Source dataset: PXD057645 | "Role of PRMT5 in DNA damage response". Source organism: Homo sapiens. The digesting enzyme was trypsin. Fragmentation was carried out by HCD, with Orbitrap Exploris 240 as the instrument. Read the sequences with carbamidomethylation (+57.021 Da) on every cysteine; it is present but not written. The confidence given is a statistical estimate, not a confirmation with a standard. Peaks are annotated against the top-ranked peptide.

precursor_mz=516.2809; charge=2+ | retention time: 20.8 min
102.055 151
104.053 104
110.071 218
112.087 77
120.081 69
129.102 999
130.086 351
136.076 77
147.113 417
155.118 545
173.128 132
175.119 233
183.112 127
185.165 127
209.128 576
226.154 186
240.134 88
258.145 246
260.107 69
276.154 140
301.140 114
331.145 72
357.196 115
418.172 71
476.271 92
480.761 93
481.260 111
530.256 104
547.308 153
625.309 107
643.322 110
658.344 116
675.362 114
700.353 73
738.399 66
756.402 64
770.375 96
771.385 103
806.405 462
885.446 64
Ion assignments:
102.055: E immonium
104.053: M immonium
129.102: y1-H2O
130.086: y1-NH3
147.113: y1
209.128: b2-NH3
226.154: b2
258.145: y2-H2O
260.107: int MQ
276.154: y2
331.145: int MQA
357.196: b3
418.172: int MQAS
476.271: y4
547.308: y5
625.309: b6-H2O
643.322: b6
658.344: y6-NH3
675.362: y6
738.399: b7-H2O
756.402: b7
806.405: y7
885.446: b8
Proposed peptide: [Delta:H(2)C(2)]-AKMQASIEK (strong)
Mods: an acetaldehyde adduct on the N-terminus
Error: -0.8 ppm
Matched intensity: 67%
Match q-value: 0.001
From protein: Nucleophosmin (NPM1, P06748)
Protein's organism: Homo sapiens